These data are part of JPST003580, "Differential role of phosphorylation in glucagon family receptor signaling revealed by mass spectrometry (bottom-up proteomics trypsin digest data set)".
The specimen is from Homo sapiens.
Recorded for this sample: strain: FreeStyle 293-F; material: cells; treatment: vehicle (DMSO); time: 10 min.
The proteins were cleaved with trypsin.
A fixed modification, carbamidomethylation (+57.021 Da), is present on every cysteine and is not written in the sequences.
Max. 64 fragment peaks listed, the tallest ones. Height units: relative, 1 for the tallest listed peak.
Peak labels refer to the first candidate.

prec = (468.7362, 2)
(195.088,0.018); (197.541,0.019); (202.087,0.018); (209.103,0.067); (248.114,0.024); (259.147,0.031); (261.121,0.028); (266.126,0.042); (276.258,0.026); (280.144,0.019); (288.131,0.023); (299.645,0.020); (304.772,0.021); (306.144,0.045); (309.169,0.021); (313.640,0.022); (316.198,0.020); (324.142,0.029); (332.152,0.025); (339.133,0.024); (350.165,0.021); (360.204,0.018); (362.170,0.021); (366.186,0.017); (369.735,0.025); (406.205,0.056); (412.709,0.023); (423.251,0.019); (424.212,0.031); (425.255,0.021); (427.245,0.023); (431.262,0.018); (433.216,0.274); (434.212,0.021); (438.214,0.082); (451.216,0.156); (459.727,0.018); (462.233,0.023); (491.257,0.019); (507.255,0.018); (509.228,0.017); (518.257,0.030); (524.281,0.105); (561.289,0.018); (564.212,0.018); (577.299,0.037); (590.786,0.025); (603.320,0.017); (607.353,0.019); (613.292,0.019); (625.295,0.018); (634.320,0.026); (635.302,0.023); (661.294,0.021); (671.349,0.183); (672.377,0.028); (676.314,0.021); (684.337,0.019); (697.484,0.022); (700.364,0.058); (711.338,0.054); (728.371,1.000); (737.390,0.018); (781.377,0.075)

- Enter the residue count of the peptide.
  The peptide has 8 residues.

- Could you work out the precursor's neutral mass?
  Using (m/z − 1.00728) × 2, the mass is 935.458 Da.

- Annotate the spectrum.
  728.371: y6, 433.216: y7++, 671.349: y5, 524.281: y4, 209.103: b2, 406.205: y3-NH3, 711.338: y6-NH3, 306.144: int GFT, 266.126: b3, 424.212: y7-H2O++, 248.114: b3-H2O, 288.131: int GFT-H2O, 459.727: parent-H2O++, 195.088: int HG, 507.255: y4-NH3

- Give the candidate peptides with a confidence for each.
  AHGFTFTR
Est. probability: 98%

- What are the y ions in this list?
  y4, y5, y6 and y7.

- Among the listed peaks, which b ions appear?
  b2 and b3.